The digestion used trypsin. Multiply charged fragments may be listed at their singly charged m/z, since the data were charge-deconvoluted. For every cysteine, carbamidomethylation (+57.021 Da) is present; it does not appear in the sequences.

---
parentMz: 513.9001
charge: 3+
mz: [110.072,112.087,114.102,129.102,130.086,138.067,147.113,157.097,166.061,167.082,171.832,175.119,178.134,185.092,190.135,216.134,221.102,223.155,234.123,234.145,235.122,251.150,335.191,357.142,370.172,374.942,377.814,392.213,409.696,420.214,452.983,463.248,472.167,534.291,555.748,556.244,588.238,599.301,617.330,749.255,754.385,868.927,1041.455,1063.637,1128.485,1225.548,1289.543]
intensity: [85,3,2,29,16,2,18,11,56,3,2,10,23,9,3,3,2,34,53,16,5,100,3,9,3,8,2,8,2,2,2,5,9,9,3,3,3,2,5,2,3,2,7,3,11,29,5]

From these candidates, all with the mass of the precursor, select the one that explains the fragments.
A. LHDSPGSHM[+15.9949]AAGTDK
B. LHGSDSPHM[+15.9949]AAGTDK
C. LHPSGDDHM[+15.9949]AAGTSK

Choose C, LHPSGDDHM[+15.9949]AAGTSK. For the b and y ions, the match counts are 4 for A, 4 for B and 9 for C.

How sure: confident
Ion assignments:
mz,ion
110.072,H immonium
129.102,y1-H2O
130.086,y1-NH3
147.113,y1
157.097,int(PS-CO)
167.082,int(PS-H2O)
185.092,int(PS)
216.134,y2-H2O
223.155,a2
234.145,y2
251.150,b2
335.191,y3
357.142,int(PSGD)
392.213,y4
409.696,y8²⁺
463.248,y5
472.167,int(PSGDD)
534.291,y6
588.238,y12-NH3²⁺
617.330,y7-CH4SO
754.385,y8-CH4SO
1041.455,y11-CH4SO
1128.485,y12-CH4SO
1225.548,y13-CH4SO
1289.543,y13